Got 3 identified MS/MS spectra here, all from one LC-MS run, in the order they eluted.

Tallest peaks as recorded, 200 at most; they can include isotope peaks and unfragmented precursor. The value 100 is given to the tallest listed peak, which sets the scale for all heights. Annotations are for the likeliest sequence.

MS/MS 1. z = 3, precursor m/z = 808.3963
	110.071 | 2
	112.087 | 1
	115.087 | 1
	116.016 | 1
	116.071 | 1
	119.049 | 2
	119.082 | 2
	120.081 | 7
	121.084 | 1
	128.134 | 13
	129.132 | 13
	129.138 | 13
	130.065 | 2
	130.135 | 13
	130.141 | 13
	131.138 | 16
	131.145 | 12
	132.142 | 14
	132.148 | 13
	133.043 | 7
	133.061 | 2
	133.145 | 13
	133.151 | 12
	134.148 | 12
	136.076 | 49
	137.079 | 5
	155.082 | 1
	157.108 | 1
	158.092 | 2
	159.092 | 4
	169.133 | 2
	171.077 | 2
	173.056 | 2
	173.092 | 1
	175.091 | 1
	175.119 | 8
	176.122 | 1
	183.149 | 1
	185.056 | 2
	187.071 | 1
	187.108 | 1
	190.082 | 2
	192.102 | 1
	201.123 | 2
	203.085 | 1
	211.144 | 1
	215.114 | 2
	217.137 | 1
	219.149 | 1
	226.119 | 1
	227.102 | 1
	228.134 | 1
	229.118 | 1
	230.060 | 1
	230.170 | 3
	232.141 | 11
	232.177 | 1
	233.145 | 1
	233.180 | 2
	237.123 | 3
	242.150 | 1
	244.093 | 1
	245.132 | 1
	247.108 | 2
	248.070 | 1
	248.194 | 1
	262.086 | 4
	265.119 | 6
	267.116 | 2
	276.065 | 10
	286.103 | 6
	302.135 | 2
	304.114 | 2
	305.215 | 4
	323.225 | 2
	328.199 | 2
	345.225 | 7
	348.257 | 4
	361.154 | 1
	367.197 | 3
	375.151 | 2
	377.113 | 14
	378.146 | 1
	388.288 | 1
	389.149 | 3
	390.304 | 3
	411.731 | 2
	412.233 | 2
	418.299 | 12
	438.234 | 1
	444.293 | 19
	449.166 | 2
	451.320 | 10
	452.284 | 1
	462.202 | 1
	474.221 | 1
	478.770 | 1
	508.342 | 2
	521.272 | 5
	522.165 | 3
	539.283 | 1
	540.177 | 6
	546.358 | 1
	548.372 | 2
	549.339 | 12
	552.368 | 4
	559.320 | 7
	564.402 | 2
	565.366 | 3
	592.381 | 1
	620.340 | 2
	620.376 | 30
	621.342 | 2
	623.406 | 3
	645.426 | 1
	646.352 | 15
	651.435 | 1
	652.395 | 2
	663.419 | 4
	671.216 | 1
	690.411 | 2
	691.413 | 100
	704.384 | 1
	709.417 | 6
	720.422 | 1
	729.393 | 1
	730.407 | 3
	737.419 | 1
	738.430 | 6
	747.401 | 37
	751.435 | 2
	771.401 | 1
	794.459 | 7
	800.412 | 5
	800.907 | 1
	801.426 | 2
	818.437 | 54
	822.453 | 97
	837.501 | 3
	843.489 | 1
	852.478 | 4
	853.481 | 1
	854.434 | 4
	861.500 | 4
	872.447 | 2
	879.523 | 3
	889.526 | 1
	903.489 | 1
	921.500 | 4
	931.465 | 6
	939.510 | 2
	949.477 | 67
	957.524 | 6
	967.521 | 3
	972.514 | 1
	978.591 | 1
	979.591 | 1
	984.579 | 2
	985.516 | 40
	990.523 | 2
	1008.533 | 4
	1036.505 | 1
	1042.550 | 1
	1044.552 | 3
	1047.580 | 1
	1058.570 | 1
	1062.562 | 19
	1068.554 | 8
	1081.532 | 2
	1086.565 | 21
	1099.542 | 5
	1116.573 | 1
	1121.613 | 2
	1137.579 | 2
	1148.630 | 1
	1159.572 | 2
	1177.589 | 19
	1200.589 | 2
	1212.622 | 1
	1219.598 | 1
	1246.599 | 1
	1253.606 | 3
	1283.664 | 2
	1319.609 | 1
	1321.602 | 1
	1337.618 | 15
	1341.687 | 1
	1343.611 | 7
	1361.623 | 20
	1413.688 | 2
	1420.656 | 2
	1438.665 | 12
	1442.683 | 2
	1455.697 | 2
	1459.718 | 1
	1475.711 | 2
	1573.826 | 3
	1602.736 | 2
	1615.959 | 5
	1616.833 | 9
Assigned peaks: 175.119 (y1); 232.141 (y2); 345.225 (y3); 444.293 (y4); 559.320 (y5); 646.352 (y6); 747.401 (y7); 818.437 (y8); 949.477 (y9); 1062.562 (y10); 1177.589 (y11); 1337.618 (y12); 1438.665 (y13); 418.299 (b1); 549.339 (b2); 620.376 (b3); 691.413 (b4); 822.453 (b5); 985.516 (b6); 1086.565 (b7); 1246.599 (b8); 1361.623 (b9); 157.108 (y1-18); 158.092 (y1-17); 215.114 (y2-17); 328.199 (y3-17); 729.393 (y7-18); 931.465 (y9-18); 1044.552 (y10-18); 1159.572 (y11-18); 1319.609 (y12-18); 1420.656 (y13-18); 1068.554 (b7-18); 1343.611 (b9-18); 390.304 (a1); 592.381 (a3); 663.419 (a4); 794.459 (a5); 957.524 (a6); 1058.570 (a7); 155.082 (internal AT-18); 173.092 (internal AT); 175.091 (internal MA-28); 201.123 (internal DI-28); 203.085 (internal MA); 217.137 (internal IM-28); 229.118 (internal DI); 237.123 (internal YT-28); 245.132 (internal IM); 247.108 (internal YT-18); 248.070 (internal C[Carbamidomethyl]D-28); 262.086 (internal TC[Carbamidomethyl]); 265.119 (internal YT); 276.065 (internal C[Carbamidomethyl]D); 286.103 (internal TSD-18); 302.135 (internal SDV); 304.114 (internal TSD); 375.151 (internal ATSD); 377.113 (internal TC[Carbamidomethyl]D); 389.149 (internal C[Carbamidomethyl]DI); 540.177 (internal YTC[Carbamidomethyl]D); 112.087 (imm R-17); 133.043 (imm C(cam)); 136.076 (imm Y); 305.215 (whole tag); 128.134 (tag reporter); 129.132 (tag reporter); 129.138 (tag reporter); 130.135 (tag reporter); 130.141 (tag reporter); 131.138 (tag reporter); 131.145 (tag reporter); 132.142 (tag reporter); 132.148 (tag reporter); 133.145 (tag reporter); 133.151 (tag reporter); 134.148 (tag reporter); 137.079 (imm Y M+1); 176.122 (y1 M+1); 233.145 (y2 M+1)
Call: [TMTpro]-LMAAMYTC[Carbamidomethyl]DIMATSDVLGR (99%)
Bonds covered: 18 of 18
Source protein: Elongation factor-like GTPase 1 (Efl1, A6JCK4)

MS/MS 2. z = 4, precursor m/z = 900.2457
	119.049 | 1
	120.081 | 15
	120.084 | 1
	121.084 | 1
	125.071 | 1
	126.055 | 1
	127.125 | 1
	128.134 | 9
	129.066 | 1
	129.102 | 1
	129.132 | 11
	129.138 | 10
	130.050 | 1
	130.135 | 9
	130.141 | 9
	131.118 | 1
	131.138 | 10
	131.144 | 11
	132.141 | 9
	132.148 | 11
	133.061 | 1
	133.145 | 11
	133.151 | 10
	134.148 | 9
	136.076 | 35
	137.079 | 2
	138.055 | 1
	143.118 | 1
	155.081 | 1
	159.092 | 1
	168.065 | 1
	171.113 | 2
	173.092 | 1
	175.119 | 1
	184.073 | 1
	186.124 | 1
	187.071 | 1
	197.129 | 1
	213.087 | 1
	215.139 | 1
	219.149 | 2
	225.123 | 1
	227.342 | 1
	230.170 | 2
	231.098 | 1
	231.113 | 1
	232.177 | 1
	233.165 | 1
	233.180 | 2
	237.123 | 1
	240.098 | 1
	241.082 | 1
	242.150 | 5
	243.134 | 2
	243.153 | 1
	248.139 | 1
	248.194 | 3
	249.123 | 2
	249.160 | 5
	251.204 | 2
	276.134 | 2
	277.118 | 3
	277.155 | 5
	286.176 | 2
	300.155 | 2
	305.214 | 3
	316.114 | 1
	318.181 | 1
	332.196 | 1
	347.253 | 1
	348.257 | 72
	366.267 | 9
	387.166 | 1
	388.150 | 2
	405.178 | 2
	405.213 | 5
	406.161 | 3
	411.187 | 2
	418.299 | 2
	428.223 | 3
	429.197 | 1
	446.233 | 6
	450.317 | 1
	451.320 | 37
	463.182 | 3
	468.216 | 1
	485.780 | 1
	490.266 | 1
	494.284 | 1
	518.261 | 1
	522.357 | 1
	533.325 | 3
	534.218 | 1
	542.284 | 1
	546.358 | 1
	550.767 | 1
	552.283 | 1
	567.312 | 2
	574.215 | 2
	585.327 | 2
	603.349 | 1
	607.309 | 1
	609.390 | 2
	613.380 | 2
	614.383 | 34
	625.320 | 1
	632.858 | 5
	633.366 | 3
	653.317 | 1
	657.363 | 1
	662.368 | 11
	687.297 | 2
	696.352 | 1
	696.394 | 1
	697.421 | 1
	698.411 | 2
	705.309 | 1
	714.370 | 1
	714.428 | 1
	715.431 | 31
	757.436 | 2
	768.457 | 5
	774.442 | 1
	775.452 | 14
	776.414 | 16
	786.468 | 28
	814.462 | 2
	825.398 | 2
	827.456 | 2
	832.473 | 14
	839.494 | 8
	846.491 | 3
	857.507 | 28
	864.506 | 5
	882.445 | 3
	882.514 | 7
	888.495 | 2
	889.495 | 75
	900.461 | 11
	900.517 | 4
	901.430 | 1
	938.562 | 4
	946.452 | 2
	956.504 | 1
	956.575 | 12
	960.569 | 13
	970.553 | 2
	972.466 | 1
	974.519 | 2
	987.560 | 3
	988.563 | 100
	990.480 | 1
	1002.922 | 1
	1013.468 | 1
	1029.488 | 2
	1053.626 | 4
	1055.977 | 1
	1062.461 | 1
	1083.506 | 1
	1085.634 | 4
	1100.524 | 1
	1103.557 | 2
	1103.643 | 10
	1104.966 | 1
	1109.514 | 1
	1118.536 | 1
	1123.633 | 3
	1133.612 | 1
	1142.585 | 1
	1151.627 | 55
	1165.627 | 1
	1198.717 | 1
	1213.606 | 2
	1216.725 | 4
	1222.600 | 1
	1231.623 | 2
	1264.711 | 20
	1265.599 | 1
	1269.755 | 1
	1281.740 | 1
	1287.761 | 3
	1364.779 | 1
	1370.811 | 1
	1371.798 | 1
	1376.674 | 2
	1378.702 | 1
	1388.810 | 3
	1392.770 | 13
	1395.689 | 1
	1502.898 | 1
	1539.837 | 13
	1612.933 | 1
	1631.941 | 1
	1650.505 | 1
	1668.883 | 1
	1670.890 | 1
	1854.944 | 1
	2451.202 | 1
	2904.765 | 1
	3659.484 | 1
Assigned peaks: 451.320 (y1); 614.383 (y2); 715.431 (y3); 786.468 (y4); 857.507 (y5); 956.575 (y6); 1103.643 (y7); 1216.725 (y8); 1287.761 (y9); 1388.810 (y10); 418.299 (b1); 533.325 (b2); 662.368 (b3); 775.452 (b4); 832.473 (b5); 889.495 (b6); 988.563 (b7); 1151.627 (b8); 1264.711 (b9); 1392.770 (b10); 1539.837 (b11); 1668.883 (b12); 1854.944 (b14); 697.421 (y3-18); 768.457 (y4-18); 839.494 (y5-18); 938.562 (y6-18); 1085.634 (y7-18); 1198.717 (y8-18); 1269.755 (y9-18); 1370.811 (y10-18); 1612.933 (y12-18); 757.436 (b4-18); 814.462 (b5-18); 970.553 (b7-18); 1133.612 (b8-18); 960.569 (a7); 1123.633 (a8); 1364.779 (a10); 143.118 (internal LG-28); 155.081 (internal TA-18); 171.113 (internal LG); 173.092 (internal TA); 187.071 (internal EG); 197.129 (internal LT-18); 215.139 (internal LT); 225.123 (internal EL-18); 242.150 (internal LQ); 243.134 (internal EL); 248.139 (internal QF-28); 249.123 (internal FE-28); 249.160 (internal YL-28); 276.134 (internal QF); 277.118 (internal FE); 277.155 (internal YL); 286.176 (internal LTA); 300.155 (internal ELG); 316.114 (internal EEG); 318.181 (internal FVA); 332.196 (internal ALF); 387.166 (internal QFE-18); 388.150 (internal FEE-18); 405.178 (internal QFE); 405.213 (internal YLQ); 406.161 (internal FEE); 429.197 (internal EEGL); 463.182 (internal FEEG); 518.261 (internal LQFE); 534.218 (internal QFEE); 552.283 (internal YLQF); 120.081 (imm F); 136.076 (imm Y); 305.214 (whole tag); 127.125 (tag reporter); 128.134 (tag reporter); 129.132 (tag reporter); 129.138 (tag reporter); 130.135 (tag reporter); 130.141 (tag reporter); 131.138 (tag reporter); 131.144 (tag reporter); 132.141 (tag reporter); 132.148 (tag reporter); 133.145 (tag reporter); 133.151 (tag reporter); 134.148 (tag reporter); 121.084 (imm F M+1); 137.079 (imm Y M+1); 243.153 (internal LQ M+1)
Call: [TMTpro]-LDELGGVYLQFEEGLELTALFVAATYK[TMTpro] (99%)
Bonds covered: 23 of 26
Source protein: Dolichyl-diphosphooligosaccharide--protein glycosyltransferase subunit 2 (Rpn2, P25235)

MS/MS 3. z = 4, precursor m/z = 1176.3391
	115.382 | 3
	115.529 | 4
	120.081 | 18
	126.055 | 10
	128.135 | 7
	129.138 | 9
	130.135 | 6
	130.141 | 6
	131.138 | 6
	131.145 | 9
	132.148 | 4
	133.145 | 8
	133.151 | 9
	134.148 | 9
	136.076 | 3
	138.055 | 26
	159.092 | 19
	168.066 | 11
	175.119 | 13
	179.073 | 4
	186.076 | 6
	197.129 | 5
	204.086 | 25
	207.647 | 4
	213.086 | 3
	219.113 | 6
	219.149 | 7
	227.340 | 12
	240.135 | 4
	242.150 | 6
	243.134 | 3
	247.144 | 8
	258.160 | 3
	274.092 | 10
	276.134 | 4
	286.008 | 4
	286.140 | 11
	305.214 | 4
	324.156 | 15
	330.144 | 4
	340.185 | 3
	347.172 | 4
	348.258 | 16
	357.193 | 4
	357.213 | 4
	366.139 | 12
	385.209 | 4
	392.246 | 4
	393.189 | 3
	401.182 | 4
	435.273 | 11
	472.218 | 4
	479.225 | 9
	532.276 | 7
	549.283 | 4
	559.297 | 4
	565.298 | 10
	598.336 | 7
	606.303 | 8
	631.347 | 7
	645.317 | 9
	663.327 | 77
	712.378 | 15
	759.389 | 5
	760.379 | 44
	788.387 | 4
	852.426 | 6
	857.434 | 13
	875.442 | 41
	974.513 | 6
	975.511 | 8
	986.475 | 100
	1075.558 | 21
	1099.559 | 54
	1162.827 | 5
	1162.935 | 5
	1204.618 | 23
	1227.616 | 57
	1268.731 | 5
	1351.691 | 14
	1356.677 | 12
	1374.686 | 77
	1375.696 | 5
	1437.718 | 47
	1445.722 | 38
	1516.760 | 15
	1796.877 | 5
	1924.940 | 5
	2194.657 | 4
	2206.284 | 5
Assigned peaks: 175.119 (y1); 435.273 (y3); 598.336 (y4); 712.378 (y5); 875.442 (y6); 974.513 (y7); 1075.558 (y8); 1437.718 (y11); 549.283 (b2); 606.303 (b3); 663.327 (b4); 760.379 (b5); 857.434 (b6); 986.475 (b7); 1099.559 (b8); 1227.616 (b9); 1374.686 (b10); 1445.722 (b11); 1516.760 (b12); 645.317 (b4-18); 1356.677 (b10-18); 392.246 (a1); 219.113 (internal FA); 219.149 (internal VF-28); 242.150 (internal LQ); 243.134 (internal EL); 247.144 (internal VF); 276.134 (internal QF); 286.140 (internal VDA); 324.156 (internal PPE); 340.185 (internal PEL); 347.172 (internal QFA); 357.193 (internal AWV); 385.209 (internal VDAV); 401.182 (internal WVD); 472.218 (internal AWVD); 565.298 (internal PPELQ); 120.081 (imm F); 136.076 (imm Y); 159.092 (imm W); 305.214 (whole tag); 128.135 (tag reporter); 129.138 (tag reporter); 130.135 (tag reporter); 130.141 (tag reporter); 131.138 (tag reporter); 131.145 (tag reporter); 132.148 (tag reporter); 133.145 (tag reporter); 133.151 (tag reporter); 134.148 (tag reporter); 1375.696 (b10 M+1)
Call: [TMTpro]-DEGGPPELQFAAWVDAVVFVFSLEDEISFQTVYNYFLR (99%)
Bonds covered: 19 of 37
Source protein: Arf-GAP with GTPase, ANK repeat and PH domain-containing protein 3 (Agap3, A0A0G2K2D4)

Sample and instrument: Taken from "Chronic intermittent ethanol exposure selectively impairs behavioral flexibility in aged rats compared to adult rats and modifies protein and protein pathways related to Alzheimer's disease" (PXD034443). Organism: Rattus norvegicus. Recorded for this sample: material: hippocampus; time: aged (70 weeks old at start); tmt mix: ethanol gavage and water gavage rats; fraction: 12. The digestion used trypsin. Note that the instrument was Q Exactive HF.